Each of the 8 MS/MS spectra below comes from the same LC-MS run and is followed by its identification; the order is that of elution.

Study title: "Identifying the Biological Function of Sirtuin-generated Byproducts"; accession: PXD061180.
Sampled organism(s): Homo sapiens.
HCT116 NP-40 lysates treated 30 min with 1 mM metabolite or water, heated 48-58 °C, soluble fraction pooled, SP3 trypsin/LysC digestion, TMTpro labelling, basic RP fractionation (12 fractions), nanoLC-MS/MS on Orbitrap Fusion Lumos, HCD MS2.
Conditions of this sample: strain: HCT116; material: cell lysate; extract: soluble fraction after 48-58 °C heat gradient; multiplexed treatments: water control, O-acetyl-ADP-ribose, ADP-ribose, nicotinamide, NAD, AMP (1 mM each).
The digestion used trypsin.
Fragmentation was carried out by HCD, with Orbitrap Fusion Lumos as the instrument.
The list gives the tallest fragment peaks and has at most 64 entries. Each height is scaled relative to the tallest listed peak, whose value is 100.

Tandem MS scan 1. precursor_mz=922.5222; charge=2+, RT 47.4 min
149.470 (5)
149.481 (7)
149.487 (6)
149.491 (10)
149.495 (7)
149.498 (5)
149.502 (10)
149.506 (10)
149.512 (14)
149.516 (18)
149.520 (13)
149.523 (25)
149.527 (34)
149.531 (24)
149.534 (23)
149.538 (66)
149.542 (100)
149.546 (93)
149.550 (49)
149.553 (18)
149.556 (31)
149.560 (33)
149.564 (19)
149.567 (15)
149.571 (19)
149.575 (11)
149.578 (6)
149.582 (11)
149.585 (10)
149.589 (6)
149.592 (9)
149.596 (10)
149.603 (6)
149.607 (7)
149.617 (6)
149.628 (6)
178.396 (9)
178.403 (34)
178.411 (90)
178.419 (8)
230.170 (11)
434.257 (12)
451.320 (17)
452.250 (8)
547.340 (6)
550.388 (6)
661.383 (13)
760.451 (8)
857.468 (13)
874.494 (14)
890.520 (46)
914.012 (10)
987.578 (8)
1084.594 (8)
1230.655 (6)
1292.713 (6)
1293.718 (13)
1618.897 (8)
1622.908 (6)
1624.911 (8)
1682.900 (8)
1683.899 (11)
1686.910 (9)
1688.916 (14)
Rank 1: (tmtpro)-EINVNINEYK(tmtpro)
Certainty: strong, 90%
Chemical formula: C70[13C]14H136N16[15N]4O25
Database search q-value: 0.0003
Observed mass: 1843.030 Da
Order not shown by the fragments: N7-E8
Explained peaks: 451.32 = y1; 857.47 = y4; 1084.59 = y6; 434.26 = b1; 547.34 = b2; 661.38 = b3; 760.45 = b4; 874.49 = b5; 987.58 = b6; 1230.66 = b8; 914.01 = parent-NH3^2

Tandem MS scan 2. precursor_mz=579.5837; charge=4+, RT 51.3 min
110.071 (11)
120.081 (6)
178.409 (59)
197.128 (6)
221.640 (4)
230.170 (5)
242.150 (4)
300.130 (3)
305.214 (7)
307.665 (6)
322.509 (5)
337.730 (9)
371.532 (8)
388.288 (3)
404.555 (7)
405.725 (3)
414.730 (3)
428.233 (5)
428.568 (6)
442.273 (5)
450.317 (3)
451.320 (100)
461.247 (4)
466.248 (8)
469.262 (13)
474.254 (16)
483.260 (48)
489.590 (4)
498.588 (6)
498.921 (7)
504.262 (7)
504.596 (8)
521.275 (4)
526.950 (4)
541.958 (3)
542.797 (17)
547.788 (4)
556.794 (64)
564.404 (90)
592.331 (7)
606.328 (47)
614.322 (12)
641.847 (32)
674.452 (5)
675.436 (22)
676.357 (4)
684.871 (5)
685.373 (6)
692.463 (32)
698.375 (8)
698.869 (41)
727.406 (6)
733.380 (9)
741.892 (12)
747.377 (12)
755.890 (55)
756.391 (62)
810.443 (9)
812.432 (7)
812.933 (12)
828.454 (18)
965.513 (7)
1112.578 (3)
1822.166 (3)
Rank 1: (tmtpro)-HGDLTHFVANNLQLK(tmtpro)
Certainty: very strong, 99%
Chemical formula: C92[13C]14H169N25[15N]4O28
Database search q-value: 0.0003
Observed mass: 2314.306 Da
Order not shown by the fragments: G2-D3
Explained peaks: 451.32 = y1; 564.40 = y2; 692.46 = y3; 442.27 = b1; 221.64 = b1^2; 614.32 = b3; 307.67 = b3^2; 727.41 = b4; 828.45 = b5; 414.73 = b5^2; 965.51 = b6; 483.26 = b6^2; 322.51 = b6^3; 1112.58 = b7; 556.79 = b7^2; 371.53 = b7^3; 606.33 = b8^2; 404.56 = b8^3; 641.85 = b9^2; 428.23 = b9^3; 698.87 = b10^2; 466.25 = b10^3; 755.89 = b11^2; 504.26 = b11^3; 812.43 = b12^2; 541.96 = b12^3; 674.45 = y3-H2O; 675.44 = y3-NH3; 810.44 = b5-H2O; 405.73 = b5-H2O^2; 474.25 = b6-H2O^2; 547.79 = b7-H2O^2; 747.38 = b11-NH3^2; 242.15 = internal LQ; 300.13 = internal ANN; 110.07 = H immonium; 120.08 = F immonium; 305.21 = whole tag; 428.57 = b9^3+i; 504.60 = b11^3+i; 756.39 = b11^2+i; 812.93 = b12^2+i

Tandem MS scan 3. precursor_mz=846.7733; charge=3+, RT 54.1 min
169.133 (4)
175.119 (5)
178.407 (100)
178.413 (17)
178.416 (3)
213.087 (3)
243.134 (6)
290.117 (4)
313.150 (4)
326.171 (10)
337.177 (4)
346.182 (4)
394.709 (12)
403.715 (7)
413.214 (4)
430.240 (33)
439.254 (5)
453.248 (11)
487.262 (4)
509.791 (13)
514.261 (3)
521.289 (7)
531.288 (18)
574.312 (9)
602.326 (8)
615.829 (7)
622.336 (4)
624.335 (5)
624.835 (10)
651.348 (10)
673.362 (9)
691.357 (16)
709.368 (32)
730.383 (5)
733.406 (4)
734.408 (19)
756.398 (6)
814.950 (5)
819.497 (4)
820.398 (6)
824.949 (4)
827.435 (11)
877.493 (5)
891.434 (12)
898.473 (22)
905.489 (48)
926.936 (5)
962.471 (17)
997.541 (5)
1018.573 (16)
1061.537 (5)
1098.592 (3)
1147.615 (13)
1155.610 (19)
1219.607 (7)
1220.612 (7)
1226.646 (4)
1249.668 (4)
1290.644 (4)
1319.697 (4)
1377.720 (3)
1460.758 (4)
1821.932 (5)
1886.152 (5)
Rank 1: (tmtpro)-TDTSPVLETAGTVAAM(ox)AATPSAR
Certainty: very strong, 99%
Chemical formula: C100[13C]7H181N27[15N]2O39S
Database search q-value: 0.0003
Observed mass: 2537.298 Da
Order not shown by the fragments: T1-D2, P5-V6, G11-T12, P20-A22
Explained peaks: 175.12 = y1; 430.24 = y4; 531.29 = y5; 602.33 = y6; 673.36 = y7; 820.40 = y8; 891.43 = y9; 962.47 = y10; 1061.54 = y11; 1219.61 = y13; 1290.64 = y14; 521.29 = b2; 622.34 = b3; 709.37 = b4; 905.49 = b6; 1018.57 = b7; 1147.62 = b8; 1319.70 = b10; 413.21 = y4-NH3; 514.26 = y5-NH3; 756.40 = y8-CH4SO; 827.44 = y9-CH4SO; 898.47 = y10-CH4SO; 997.54 = y11-CH4SO; 1098.59 = y12-CH4SO; 1155.61 = y13-CH4SO; 1226.65 = y14-CH4SO; 691.36 = b4-H2O; 877.49 = a6; 243.13 = internal LE; 290.12 = internal AAM(ox); 439.25 = internal PVLE; 1220.61 = y13+i

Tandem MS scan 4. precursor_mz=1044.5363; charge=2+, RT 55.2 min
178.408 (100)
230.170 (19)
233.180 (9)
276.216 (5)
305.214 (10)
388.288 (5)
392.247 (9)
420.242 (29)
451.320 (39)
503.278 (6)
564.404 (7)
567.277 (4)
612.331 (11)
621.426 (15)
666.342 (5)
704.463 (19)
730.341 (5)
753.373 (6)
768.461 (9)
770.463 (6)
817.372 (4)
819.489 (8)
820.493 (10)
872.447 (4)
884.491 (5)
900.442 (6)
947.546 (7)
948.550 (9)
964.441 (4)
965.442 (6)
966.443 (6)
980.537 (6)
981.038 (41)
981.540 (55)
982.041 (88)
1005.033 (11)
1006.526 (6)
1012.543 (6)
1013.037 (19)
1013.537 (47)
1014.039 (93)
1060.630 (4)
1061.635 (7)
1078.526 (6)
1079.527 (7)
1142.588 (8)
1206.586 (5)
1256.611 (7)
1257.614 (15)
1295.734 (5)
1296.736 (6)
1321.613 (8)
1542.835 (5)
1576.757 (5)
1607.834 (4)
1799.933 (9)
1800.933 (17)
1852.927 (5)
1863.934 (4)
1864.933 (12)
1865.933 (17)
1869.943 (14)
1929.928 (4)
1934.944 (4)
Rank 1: (tmtpro)-DM(ox)YSFLQDM(ox)GLK(tmtpro)
Certainty: strong, 90%
Chemical formula: C80[13C]14H148N16[15N]4O28S2
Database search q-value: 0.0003
Observed mass: 2087.058 Da
Order not shown by the fragments: L6-D8
Explained peaks: 451.32 = y1; 564.40 = y2; 621.43 = y3; 768.46 = y4; 420.24 = b1; 567.28 = b2; 730.34 = b3; 817.37 = b4; 964.44 = b5; 704.46 = y4-CH4SO; 819.49 = y5-CH4SO; 947.55 = y6-CH4SO; 1060.63 = y7-CH4SO; 503.28 = b2-CH4SO; 666.34 = b3-CH4SO; 753.37 = b4-CH4SO; 900.44 = b5-CH4SO; 1256.61 = b8-CH4SO; 392.25 = a1; 1012.54 = parent-CH4SO^2; 305.21 = whole tag

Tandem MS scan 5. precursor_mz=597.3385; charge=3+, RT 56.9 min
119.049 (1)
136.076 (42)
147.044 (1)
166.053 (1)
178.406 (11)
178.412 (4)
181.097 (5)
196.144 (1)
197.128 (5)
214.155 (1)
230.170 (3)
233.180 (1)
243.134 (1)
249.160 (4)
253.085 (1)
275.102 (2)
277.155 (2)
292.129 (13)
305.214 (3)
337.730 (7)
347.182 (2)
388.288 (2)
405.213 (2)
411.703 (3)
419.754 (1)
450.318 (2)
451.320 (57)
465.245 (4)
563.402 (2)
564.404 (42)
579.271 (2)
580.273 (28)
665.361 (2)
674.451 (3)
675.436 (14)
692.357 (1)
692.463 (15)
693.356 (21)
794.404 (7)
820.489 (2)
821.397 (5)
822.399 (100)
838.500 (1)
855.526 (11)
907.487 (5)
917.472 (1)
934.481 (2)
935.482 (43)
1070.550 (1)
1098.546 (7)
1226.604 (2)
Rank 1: (tmtpro)-C(cam)DLEIYQLK(tmtpro)
Certainty: very strong, 99%
Chemical formula: C68[13C]14H134N14[15N]4O23S
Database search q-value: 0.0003
Observed mass: 1788.994 Da
Order not shown by the fragments: none
Explained peaks: 451.32 = y1; 564.40 = y2; 692.46 = y3; 855.53 = y4; 465.25 = b1; 580.27 = b2; 693.36 = b3; 822.40 = b4; 935.48 = b5; 1098.55 = b6; 1226.60 = b7; 674.45 = y3-H2O; 675.44 = y3-NH3; 838.50 = y4-NH3; 419.75 = y4-NH3^2; 917.47 = b5-H2O; 665.36 = a3; 794.40 = a4; 907.49 = a5; 1070.55 = a6; 243.13 = internal LE; 249.16 = internal IY-CO; 277.16 = internal IY; 292.13 = internal YQ; 405.21 = internal IYQ; 136.08 = Y immonium; 305.21 = whole tag

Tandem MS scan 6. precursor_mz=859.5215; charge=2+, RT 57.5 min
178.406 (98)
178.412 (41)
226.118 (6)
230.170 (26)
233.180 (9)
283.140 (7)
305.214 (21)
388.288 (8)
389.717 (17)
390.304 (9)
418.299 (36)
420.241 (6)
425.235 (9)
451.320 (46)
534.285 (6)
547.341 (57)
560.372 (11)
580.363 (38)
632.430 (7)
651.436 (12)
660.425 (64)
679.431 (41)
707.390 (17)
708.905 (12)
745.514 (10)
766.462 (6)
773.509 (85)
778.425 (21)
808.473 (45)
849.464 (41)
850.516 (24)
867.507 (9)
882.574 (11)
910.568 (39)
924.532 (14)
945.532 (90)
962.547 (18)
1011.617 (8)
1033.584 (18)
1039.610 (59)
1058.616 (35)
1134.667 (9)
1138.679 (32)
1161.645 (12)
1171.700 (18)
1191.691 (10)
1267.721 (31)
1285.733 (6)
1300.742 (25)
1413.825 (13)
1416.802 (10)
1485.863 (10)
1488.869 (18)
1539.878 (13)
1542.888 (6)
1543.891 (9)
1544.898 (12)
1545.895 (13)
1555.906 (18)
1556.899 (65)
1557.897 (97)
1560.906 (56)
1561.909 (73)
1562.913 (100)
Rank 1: (tmtpro)-LELLHEVEK(tmtpro)
Certainty: very strong, 99%
Chemical formula: C66[13C]14H134N14[15N]4O22
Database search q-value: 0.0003
Observed mass: 1717.028 Da
Order not shown by the fragments: none
Explained peaks: 451.32 = y1; 580.36 = y2; 679.43 = y3; 808.47 = y4; 945.53 = y5; 1058.62 = y6; 1171.70 = y7; 1300.74 = y8; 418.30 = b1; 547.34 = b2; 660.43 = b3; 773.51 = b4; 910.57 = b5; 1039.61 = b6; 1138.68 = b7; 1267.72 = b8; 390.30 = a1; 632.43 = a3; 745.51 = a4; 882.57 = a5; 1011.62 = a6; 850.52 = parent-H2O^2; 305.21 = whole tag
Likely interfering peptide: (tmtpro)-SVSEAALAQPQGPLGTDSLK(tmtpro) (3+), giving 651.44 = y3; 707.39 = b4; 766.46 = y4; 778.43 = b5; 849.46 = b6; 867.51 = y5; 924.53 = y6; 962.55 = b7; 1033.58 = b8; 1134.67 = y8; 1161.65 = b9; 1191.69 = y9; 1416.80 = y11

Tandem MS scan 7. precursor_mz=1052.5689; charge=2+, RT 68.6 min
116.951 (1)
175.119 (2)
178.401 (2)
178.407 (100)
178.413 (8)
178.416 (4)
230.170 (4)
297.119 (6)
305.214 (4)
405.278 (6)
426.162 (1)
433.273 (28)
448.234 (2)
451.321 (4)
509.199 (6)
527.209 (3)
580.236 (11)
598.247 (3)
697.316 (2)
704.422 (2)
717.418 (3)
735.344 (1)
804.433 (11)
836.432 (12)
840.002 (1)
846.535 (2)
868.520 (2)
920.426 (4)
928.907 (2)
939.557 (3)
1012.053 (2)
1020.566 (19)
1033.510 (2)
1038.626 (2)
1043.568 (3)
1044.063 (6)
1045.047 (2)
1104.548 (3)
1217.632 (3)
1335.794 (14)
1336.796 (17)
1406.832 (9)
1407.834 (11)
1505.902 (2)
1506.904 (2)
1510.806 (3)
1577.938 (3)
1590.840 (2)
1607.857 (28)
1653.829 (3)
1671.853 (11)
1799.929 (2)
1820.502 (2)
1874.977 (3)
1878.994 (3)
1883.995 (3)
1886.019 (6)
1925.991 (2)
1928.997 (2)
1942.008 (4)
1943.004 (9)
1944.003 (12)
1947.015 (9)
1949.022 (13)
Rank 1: (tmtpro)-QPPLM(ox)LALGQASEC(cam)LR
Certainty: very strong, 99%
Chemical formula: C84[13C]7H155N23[15N]2O27S2
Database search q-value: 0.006
Observed mass: 2103.123 Da
Order not shown by the fragments: P2-M5, G9-Q10, A11-E13, C14-L15
Explained peaks: 175.12 = y1; 448.23 = y3; 735.34 = y6; 920.43 = y8; 1033.51 = y9; 1104.55 = y10; 1217.63 = y11; 1671.85 = y15; 836.43 = y15^2; 433.27 = b1; 1510.81 = y14-CH4SO; 1607.86 = y15-CH4SO; 804.43 = y15-CH4SO^2; 405.28 = a1; 1020.57 = parent-CH4SO^2; 1043.57 = parent-H2O^2; 305.21 = whole tag; 1044.06 = parent-H2O^2+i

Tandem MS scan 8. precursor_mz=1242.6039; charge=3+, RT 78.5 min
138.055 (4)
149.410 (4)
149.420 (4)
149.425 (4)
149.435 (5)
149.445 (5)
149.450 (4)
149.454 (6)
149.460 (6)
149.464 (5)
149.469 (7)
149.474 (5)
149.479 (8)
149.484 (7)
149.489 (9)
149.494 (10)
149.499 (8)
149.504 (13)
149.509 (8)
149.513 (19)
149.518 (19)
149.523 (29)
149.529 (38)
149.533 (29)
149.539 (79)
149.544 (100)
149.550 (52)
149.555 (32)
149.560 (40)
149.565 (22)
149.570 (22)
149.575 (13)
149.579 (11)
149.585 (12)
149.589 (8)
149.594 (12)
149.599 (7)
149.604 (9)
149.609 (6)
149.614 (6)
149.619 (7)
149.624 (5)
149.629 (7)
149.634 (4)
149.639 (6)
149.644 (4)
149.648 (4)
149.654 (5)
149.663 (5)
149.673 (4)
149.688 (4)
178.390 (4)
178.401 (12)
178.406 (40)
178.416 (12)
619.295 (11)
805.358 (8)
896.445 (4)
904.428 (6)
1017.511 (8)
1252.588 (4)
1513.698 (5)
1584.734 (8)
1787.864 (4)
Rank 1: (tmtpro)-FGSNGEGNGQFNAPTGVAVDSNGNIIVADWGNSR
Certainty: strong, 90%
Chemical formula: C153[13C]7H242N46[15N]2O55
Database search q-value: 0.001
Observed mass: 3724.790 Da
Order not shown by the fragments: F1-E6, G7-Q10, F11-N12, P14-V17, A18-I25, A28-D29, W30-R34
Explained peaks: 619.30 = y5; 805.36 = y7; 904.43 = y8; 1017.51 = y9; 1787.86 = y17; 896.45 = b6; 1252.59 = b10; 1513.70 = b12; 1584.73 = b13